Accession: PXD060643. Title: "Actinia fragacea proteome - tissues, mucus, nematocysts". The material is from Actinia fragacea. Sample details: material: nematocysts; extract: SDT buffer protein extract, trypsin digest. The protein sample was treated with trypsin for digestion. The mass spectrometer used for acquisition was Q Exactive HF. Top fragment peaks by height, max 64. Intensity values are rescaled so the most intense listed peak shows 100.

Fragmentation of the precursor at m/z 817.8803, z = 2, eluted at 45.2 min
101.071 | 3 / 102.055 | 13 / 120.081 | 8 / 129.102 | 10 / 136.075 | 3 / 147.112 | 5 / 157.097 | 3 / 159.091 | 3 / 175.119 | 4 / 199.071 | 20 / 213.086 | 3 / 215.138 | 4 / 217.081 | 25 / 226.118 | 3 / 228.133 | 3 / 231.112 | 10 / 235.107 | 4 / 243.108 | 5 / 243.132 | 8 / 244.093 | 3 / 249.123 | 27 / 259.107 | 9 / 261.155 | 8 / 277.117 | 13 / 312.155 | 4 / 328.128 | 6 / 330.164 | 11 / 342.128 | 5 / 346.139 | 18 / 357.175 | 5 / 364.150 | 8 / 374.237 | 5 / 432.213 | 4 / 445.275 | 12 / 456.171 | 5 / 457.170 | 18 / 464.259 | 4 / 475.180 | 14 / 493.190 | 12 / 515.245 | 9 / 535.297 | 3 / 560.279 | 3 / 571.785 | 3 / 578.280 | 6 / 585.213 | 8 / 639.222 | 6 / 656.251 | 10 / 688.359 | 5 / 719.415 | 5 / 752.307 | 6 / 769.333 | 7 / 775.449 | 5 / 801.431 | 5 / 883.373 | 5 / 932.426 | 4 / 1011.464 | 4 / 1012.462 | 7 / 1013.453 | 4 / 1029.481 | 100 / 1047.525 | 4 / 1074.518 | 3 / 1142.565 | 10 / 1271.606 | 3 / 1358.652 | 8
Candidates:
#1 EFSELPDENEALNK: very high
PTMs: none; Precursor error: -0.7 ppm; Cleavages seen: 10 of 13; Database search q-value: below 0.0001; From protein: Myoferlin-like isoform X1 (LOC116291256, A0A6P8HCV5); Neutral mass: 1633.746 Da; Order taken from the database: E1-F2, D7-E8, N9-E10
Annotated peaks: a1 at 102.055 | immonium F at 120.081 | y1-H2O at 129.102 | y1 at 147.112 | SE-H2O internal at 199.071 | PD internal at 213.086 | EL-CO internal at 215.138 | SE internal at 217.081 | LN internal at 228.133 | FS internal at 235.107 | EL internal at 243.132 | EN internal at 244.093 | a2 at 249.123 | b2-H2O at 259.107 | y2 at 261.155 | b2 at 277.117 | SEL-H2O internal at 312.155 | SEL internal at 330.164 | PDE internal at 342.128 | b3-H2O at 346.139 | b3 at 364.150 | y3 at 374.237 | y4 at 445.275 | PDEN internal at 456.171 | b4-H2O at 475.180 | b4 at 493.190 | y9^2+ at 515.245 | y10^2+ at 571.785 | PDENE internal at 585.213 | PDENEA internal at 656.251 | y6 at 688.359 | y8 at 932.426 | y9-H2O at 1011.464 | y9-NH3 at 1012.462 | y9 at 1029.481 | y10 at 1142.565 | y11 at 1271.606